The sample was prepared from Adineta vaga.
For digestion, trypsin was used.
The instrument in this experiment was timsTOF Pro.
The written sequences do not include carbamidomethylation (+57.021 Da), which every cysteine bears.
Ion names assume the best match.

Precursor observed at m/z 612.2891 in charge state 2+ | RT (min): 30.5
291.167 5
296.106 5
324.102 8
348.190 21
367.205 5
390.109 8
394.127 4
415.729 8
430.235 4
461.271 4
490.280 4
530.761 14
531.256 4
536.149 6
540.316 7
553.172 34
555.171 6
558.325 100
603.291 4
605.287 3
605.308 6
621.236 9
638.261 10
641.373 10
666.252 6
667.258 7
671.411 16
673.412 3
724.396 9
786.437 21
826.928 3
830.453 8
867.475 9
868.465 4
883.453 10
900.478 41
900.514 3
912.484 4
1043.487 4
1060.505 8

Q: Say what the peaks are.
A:
mz,ion
291.167,y3 +SGK
348.190,y4 +G
461.271,y5 +I
558.325,y6 +P
671.411,y7 +I
786.437,y8 +D
900.478,y9 +N
1060.505,y10 +C
530.761,y10 2+
324.102,b2 +YC
553.172,b4 +ND
666.252,b5 +I
540.316,y6-H2O
883.453,y9-NH3
1043.487,y10-NH3
536.149,b4-NH3
296.106,a2
638.261,a5
603.291,p-H2O 2+
390.109,internal-CND

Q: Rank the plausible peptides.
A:
- YCNDIPIGSGK	99%

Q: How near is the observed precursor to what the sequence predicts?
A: The m/z calculates to 612.2899, so the error is -1.3 ppm.

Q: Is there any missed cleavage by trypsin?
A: No.

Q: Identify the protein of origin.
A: Golgi apparatus protein 1 (EDS130_LOCUS114, A0A813MDM3, Adineta ricciae), residues 1115 to 1125; the same sequence is also encoded elsewhere (other genes: 15).